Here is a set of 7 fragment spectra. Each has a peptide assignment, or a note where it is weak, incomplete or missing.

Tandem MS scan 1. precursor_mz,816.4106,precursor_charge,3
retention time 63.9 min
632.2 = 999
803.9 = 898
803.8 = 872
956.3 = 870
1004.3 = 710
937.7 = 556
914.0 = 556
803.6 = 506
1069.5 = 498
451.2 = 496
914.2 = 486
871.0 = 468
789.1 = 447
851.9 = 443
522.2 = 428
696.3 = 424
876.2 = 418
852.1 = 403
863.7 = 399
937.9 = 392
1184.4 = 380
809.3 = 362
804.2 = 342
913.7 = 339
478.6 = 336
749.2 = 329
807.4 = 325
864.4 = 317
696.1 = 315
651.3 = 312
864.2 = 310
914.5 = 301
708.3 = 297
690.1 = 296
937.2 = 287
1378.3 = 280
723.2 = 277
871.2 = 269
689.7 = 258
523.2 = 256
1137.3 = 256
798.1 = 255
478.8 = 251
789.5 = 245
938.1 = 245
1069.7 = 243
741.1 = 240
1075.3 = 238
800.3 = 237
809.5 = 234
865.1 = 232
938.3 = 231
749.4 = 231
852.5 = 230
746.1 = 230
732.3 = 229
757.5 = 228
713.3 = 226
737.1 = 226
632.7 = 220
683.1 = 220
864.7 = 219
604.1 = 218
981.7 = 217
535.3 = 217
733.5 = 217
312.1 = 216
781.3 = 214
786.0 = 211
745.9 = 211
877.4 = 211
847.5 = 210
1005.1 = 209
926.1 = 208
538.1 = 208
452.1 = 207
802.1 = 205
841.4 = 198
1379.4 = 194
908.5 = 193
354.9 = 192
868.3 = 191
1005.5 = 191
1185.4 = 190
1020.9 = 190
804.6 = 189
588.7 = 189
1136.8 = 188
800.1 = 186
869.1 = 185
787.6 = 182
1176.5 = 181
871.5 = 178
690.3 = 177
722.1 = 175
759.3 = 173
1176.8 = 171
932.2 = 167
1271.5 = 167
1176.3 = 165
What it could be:
1. [TMTpro]-YVELFLN[Deamidated]STAGASGGAYEHR	98%
Calculated mass: 2446.2089 Da | Bonds covered: 14 of 19
Peak identities: [(632.2, "y13++"), (956.3, "b5"), (1004.3, "y10"), (1069.5, "b6"), (789.1, "y7"), (696.3, "b3"), (876.2, "y8"), (1184.4, "b7"), (809.3, "b4"), (689.7, "y14++"), (1137.3, "b19++"), (1075.3, "y11"), (746.1, "y15++"), (732.3, "y6"), (713.3, "b10-H2O++"), (604.1, "y4"), (312.1, "y2"), (781.3, "a4"), (1005.1, "y10 isotope"), (538.1, "y11++"), (1185.4, "b7 isotope"), (588.7, "y12++"), (1271.5, "b8"), (1176.3, "y12")]

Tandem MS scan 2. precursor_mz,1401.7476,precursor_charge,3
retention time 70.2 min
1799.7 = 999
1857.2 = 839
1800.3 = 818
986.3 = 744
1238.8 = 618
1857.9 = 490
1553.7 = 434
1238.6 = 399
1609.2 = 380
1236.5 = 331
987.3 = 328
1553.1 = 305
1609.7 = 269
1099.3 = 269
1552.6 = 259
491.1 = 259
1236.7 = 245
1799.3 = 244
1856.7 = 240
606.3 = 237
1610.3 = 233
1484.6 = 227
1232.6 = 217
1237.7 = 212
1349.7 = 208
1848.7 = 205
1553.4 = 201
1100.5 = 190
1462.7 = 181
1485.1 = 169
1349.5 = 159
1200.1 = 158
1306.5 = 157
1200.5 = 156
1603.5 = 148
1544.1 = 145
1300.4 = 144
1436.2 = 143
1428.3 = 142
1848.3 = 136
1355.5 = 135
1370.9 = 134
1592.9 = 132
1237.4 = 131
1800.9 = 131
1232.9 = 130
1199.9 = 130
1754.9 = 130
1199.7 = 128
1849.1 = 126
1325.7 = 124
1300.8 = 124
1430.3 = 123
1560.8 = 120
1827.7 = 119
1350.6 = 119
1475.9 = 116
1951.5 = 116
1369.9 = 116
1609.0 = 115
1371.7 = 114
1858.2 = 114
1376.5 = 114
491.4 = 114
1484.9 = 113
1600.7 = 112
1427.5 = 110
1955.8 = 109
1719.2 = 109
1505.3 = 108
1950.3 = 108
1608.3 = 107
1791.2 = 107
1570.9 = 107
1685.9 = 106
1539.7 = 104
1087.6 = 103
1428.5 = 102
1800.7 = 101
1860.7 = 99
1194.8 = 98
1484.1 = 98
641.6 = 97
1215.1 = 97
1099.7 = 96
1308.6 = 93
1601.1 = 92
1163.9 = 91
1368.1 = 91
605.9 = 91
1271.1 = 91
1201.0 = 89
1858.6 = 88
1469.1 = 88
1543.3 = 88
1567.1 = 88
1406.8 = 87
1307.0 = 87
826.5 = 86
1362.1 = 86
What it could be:
1. [TMTpro]-ADN[Deamidated]K[TMTpro]FNK[TMTpro]EQQNAFYEILHLPNLTEEQR	70%
2. [TMTpro]-ADNK[TMTpro]FNK[TMTpro]EQQN[Deamidated]AFYEILHLPNLTEEQR	5%
Localization is not certain.
Peak identities, taking the likeliest candidate: [(1799.7, "y24++"), (1857.2, "y25++"), (986.3, "y8"), (1238.6, "y25+++"), (1609.2, "b19++"), (1236.5, "y10"), (987.3, "y8 isotope"), (1553.1, "b18++"), (1099.3, "y9"), (491.1, "b2"), (606.3, "b3"), (1349.7, "y11"), (1462.7, "y12"), (1200.1, "y24+++"), (1306.5, "b14++"), (1754.9, "y14"), (1350.6, "y11 isotope"), (1484.1, "b17++")]

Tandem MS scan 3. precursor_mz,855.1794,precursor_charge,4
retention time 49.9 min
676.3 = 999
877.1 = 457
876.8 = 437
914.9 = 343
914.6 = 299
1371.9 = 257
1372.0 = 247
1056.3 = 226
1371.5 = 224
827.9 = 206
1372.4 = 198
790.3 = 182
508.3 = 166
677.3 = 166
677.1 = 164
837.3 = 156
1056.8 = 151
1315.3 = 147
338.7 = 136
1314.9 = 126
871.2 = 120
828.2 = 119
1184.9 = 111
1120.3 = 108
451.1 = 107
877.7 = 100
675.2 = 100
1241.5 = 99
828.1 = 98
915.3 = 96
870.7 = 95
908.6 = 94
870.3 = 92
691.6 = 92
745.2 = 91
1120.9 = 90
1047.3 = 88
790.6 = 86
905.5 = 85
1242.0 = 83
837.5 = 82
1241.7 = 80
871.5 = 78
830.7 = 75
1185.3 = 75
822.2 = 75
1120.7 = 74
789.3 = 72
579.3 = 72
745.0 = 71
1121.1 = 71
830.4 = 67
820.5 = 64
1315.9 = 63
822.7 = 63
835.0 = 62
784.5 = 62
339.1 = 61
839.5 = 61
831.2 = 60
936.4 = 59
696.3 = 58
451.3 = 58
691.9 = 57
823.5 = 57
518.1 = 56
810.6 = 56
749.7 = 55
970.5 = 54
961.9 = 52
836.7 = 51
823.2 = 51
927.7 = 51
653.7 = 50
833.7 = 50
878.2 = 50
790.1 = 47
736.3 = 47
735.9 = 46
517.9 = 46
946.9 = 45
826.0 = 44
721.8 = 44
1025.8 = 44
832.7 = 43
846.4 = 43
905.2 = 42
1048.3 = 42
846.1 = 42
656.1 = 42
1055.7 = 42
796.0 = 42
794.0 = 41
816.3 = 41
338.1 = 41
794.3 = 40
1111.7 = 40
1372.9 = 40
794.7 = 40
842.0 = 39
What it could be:
1. [TMTpro]-GGPPGQFHDNAN[Deamidated]GGQN[Deamidated]GTVQEIM[Oxidation]IPAGK[TMTpro]	65%
2. [TMTpro]-GGPPGQFHDNAN[Deamidated]GGQ[Deamidated]NGTVQEIM[Oxidation]IPAGK[TMTpro]	10%
3. [TMTpro]-GGPPGQFHDN[Deamidated]AN[Deamidated]GGQNGTVQEIM[Oxidation]IPAGK[TMTpro]	5%
Localization is not certain.
Peak identities, taking the likeliest candidate: [(676.3, "y4"), (1371.9, "b24++"), (1056.3, "b19++"), (508.3, "y2"), (1315.3, "b23++"), (338.7, "y4++"), (1184.9, "b21++"), (1120.3, "b20++"), (451.1, "y1"), (1241.5, "b22++"), (870.7, "b15++"), (789.3, "y5"), (579.3, "y3"), (936.4, "y6")]

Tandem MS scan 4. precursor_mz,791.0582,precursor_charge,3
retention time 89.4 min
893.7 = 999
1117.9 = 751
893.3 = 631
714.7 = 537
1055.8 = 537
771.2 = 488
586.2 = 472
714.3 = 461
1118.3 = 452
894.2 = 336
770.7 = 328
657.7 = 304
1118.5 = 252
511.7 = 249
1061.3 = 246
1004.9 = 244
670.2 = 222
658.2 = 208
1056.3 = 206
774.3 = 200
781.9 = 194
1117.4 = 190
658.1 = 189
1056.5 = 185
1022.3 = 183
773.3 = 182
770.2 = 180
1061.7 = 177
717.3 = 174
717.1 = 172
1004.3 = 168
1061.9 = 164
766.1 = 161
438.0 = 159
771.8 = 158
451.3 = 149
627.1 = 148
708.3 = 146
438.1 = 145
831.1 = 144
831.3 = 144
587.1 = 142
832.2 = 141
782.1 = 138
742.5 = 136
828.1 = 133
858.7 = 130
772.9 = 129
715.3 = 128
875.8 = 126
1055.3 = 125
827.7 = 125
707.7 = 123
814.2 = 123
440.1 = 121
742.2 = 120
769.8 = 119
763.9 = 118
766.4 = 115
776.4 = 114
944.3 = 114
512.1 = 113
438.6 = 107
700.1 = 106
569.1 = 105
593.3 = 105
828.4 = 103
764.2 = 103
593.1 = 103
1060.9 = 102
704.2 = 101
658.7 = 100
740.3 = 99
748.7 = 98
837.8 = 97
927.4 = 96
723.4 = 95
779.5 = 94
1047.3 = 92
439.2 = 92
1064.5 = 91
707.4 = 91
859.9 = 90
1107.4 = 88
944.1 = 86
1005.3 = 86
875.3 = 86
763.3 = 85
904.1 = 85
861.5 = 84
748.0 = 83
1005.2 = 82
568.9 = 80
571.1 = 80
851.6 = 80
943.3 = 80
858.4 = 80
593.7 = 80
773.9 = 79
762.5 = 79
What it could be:
1. [TMTpro]-EQQNAFYEILNMPNLNE	90%
Calculated mass: 2370.1487 Da | Bonds covered: 7 of 16 | Peptide ends: one end was not made by the enzyme
Peak identities: [(893.7, "b12++"), (714.7, "b9++"), (1055.8, "b15++"), (771.2, "b10++"), (586.2, "y5"), (657.7, "b8++"), (717.3, "y6"), (831.3, "y7"), (587.1, "y5 isotope"), (828.1, "b11++"), (944.3, "y8"), (875.3, "b5"), (858.4, "b5-NH3")]

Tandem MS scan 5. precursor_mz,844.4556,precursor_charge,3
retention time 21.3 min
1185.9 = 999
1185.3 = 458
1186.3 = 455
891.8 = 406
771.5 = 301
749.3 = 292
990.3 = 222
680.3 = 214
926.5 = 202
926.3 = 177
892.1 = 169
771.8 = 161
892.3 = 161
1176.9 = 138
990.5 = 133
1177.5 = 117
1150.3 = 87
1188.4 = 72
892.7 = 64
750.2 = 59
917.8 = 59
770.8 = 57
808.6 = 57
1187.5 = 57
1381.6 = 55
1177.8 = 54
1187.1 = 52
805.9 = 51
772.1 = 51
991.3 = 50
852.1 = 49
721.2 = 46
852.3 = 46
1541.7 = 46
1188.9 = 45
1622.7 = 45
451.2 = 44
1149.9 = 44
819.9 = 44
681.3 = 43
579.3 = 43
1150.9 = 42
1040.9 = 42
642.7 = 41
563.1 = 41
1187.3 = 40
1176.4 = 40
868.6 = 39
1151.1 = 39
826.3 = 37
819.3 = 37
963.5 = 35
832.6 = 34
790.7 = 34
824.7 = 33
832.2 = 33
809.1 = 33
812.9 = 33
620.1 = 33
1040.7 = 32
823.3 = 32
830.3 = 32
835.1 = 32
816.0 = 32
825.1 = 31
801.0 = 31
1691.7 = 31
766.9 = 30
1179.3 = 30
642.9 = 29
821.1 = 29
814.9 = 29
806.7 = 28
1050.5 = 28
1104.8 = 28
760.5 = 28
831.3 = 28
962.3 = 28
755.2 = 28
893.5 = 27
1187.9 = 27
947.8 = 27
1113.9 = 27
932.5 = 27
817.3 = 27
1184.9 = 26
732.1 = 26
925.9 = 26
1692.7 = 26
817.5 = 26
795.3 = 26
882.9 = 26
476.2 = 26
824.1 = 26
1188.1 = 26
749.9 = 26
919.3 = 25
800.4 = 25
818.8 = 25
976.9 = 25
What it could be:
1. [TMTpro]-GNSGEP[Oxidation]GAP[Oxidation]GSK[TMTpro]GDTGAK[TMTpro]	75%
Peak identities: [(891.8, "y13++"), (771.5, "y10++"), (749.3, "b5"), (990.3, "b8"), (680.3, "y4"), (926.5, "b14++"), (852.3, "y6"), (1541.7, "y10"), (451.2, "y1"), (681.3, "y4 isotope"), (579.3, "y3"), (563.1, "b3"), (620.1, "b4"), (795.3, "y5"), (476.2, "b2"), (919.3, "b7")]

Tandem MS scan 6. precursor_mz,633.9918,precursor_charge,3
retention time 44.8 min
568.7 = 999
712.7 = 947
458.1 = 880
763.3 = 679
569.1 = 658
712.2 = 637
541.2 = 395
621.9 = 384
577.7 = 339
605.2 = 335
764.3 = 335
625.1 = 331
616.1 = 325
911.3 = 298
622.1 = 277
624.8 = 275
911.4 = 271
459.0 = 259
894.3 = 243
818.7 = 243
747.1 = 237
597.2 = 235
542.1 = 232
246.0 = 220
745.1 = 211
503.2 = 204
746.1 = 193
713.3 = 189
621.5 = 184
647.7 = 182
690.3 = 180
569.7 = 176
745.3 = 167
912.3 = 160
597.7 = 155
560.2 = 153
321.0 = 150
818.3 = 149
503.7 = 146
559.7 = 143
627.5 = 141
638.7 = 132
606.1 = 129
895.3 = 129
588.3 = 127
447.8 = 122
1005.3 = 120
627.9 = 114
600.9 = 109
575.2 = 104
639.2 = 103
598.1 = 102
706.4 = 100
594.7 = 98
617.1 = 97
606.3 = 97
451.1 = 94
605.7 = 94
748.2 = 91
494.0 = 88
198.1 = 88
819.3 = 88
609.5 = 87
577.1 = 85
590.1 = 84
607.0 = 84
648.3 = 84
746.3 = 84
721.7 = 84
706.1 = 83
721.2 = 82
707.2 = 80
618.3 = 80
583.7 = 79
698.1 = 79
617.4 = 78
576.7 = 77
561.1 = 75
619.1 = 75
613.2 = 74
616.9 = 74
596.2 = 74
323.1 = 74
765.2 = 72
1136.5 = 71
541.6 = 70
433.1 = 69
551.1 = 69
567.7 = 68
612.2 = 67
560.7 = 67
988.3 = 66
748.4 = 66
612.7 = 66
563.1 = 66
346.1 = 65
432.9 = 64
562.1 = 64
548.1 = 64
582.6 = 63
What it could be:
1. [TMTpro]-QQEGFK[Glutaryl]GTFPDAR selected as M+1	90%
Calculated mass: 1897.9495 Da | Bonds covered: 9 of 12
Peak identities: [(568.7, "b6++"), (458.1, "y4"), (763.3, "y7"), (605.2, "y5"), (764.3, "y7 isotope"), (459.0, "y4 isotope"), (894.3, "b5"), (597.2, "b7++"), (246.0, "y2"), (503.2, "y8++"), (647.7, "b8++"), (690.3, "b3"), (895.3, "b5 isotope"), (588.3, "b7-H2O++ or y5-NH3"), (1005.3, "y8"), (627.9, "p-H2O+++"), (706.4, "y6"), (605.7, "y10++"), (721.7, "b9++"), (576.7, "y9++"), (596.2, "y10-H2O++"), (1136.5, "b6"), (433.1, "b1"), (567.7, "y9-H2O++"), (988.3, "y8-NH3")]

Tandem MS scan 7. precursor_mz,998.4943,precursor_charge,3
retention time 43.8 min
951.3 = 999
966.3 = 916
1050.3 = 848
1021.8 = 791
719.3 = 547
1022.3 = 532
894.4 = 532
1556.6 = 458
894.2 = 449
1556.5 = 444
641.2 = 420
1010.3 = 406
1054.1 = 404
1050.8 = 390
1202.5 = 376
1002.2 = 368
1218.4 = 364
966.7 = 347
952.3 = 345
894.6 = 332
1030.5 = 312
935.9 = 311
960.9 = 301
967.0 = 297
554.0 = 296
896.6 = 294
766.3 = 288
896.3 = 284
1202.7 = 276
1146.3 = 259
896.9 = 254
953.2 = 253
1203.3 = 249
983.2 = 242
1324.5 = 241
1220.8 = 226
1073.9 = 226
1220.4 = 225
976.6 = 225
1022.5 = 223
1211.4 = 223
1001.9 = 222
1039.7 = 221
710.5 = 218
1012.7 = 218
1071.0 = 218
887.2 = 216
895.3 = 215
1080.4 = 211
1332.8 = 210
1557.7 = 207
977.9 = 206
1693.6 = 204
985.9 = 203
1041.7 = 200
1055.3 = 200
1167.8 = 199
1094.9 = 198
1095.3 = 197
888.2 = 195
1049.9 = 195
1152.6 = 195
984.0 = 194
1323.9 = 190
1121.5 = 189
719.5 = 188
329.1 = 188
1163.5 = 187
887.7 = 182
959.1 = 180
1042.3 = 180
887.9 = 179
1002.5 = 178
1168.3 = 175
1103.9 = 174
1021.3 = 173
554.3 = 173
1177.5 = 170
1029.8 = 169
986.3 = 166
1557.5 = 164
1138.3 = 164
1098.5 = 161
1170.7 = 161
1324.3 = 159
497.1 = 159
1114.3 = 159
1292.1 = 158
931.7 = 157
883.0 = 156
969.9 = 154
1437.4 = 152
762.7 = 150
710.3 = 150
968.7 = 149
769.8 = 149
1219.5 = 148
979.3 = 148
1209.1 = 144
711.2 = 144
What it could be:
1. [TMTpro]-GFSGLQGPPGPP[Oxidation]GSP[Oxidation]GEQGPSGASGPAGPR	40%
2. [TMTpro]-GFSGLQGPP[Oxidation]GPPGSP[Oxidation]GEQGPSGASGPAGPR	25%
Localization is not certain.
Peak identities, taking the likeliest candidate: [(951.3, "b7"), (1050.3, "y24++"), (1021.8, "y23++"), (719.3, "y16++"), (894.4, "b6"), (1556.6, "b14"), (641.2, "y7"), (1010.3, "y12"), (1202.5, "b10"), (952.3, "b7 isotope"), (1030.5, "b8-H2O"), (554.0, "y6"), (896.6, "y20++"), (766.3, "b5"), (1324.5, "y15"), (1220.8, "b24++"), (329.1, "y3"), (1557.5, "b14 isotope"), (1138.3, "y13"), (497.1, "y5"), (1114.3, "y25++"), (1437.4, "y16"), (762.7, "y17++")]

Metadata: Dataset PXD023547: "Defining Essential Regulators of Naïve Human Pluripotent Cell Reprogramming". Source species: Homo sapiens. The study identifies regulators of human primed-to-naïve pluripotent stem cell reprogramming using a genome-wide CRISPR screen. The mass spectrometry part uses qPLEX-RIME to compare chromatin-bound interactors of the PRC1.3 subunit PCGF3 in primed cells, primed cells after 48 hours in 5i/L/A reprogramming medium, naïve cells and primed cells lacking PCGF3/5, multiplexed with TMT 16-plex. Sample details: material: pluripotent stem cell chromatin; extract: anti-PCGF3+5 chromatin immunoprecipitation (RIME). Digestion protease: trypsin. Acquisition: CID on Orbitrap Fusion Lumos. Fragment masses are of low resolution, good to about 0.5 m/z.